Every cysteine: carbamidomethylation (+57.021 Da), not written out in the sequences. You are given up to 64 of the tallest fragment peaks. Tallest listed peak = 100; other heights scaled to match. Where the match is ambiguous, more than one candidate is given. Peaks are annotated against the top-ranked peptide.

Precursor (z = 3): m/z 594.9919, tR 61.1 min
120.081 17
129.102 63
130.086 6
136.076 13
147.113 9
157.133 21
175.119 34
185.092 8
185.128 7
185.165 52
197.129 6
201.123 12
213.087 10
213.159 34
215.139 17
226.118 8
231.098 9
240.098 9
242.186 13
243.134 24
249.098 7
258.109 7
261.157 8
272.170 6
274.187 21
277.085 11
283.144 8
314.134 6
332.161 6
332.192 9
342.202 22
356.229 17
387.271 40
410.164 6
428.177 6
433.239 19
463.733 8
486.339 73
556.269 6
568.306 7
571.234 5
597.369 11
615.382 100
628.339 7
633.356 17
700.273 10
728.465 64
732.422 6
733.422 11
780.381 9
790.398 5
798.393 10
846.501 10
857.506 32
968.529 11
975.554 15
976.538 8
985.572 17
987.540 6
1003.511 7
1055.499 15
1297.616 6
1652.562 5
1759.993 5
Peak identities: 175.119 is y1, 274.187 is y2, 387.271 is y3, 486.339 is y4, 615.382 is y5, 728.465 is y6, 857.506 is y7, 985.572 is y8, 242.186 is b2, 356.229 is b3, 568.306 is b5, 798.393 is b7, 463.733 is b8^2, 1055.499 is b9, 1297.616 is b11, 597.369 is y5-H2O, 780.381 is b7-H2O, 185.092 is int. PD-CO, 185.165 is int. VL-CO, 213.087 is int. PD, 213.159 is int. VL, 215.139 is int. EL-CO, 231.098 is int. TE, 240.098 is int. EQ-H2O, 243.134 is int. EL, 258.109 is int. EQ, 314.134 is int. PDT, 342.202 is int. LEV, 428.177 is int. NPDT, 571.234 is int. PDTEQ, 700.273 is int. PDTEQE
Interpretation: LKNPDTEQELEVLVR 98%
PTMs: none | Precursor mass error: +0.9 ppm | Intensity explained: 66% | From protein: Intermembrane lipid transfer protein VPS13D (VPS13D, Q5THJ4) | Residues: 3818-3832 | Protein's organism: Homo sapiens | Measured neutral mass: 1781.954 Da

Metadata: The sample is from Homo sapiens. Sample conditions: clinical group: histologically normal; time: adult; material: retina; extract: basic reversed-phase peptide fractionation; method: basic reversed-phase fractionation, LTQ Orbitrap Elite; fraction: 02. The protease here was trypsin. Peptide fragmentation: HCD.